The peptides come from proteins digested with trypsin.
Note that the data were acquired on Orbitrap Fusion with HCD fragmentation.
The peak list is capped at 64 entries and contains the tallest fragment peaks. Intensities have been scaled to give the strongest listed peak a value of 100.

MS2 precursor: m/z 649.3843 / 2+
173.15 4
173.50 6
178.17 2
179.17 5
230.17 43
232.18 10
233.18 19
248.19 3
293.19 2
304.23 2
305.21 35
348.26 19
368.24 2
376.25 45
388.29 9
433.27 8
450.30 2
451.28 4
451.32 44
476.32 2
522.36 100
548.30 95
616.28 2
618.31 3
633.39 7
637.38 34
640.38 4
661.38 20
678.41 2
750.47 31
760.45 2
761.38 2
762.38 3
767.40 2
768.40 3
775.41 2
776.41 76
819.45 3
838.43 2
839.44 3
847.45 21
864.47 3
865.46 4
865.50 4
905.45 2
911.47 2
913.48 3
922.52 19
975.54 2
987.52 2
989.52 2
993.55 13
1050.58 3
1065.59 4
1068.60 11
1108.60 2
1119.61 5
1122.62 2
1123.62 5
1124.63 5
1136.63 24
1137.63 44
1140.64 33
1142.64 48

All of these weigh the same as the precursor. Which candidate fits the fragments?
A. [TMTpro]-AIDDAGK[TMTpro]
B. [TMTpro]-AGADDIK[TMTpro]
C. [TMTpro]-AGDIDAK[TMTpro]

Candidate C. Count the b and y ions that match: 4 for A, 6 for B and 12 for C.

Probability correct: 99%
Fragment ions:
- 305.21: whole tag
- 348.26: a1
- 376.25: b1
- 433.27: b2
- 451.32: y1
- 522.36: y2
- 548.30: b3
- 633.39: a4
- 637.38: y3
- 640.38: precursor-H2O^2
- 661.38: b4
- 750.47: y4
- 776.41: b5
- 819.45: a6
- 847.45: b6
- 865.50: y5
- 922.52: y6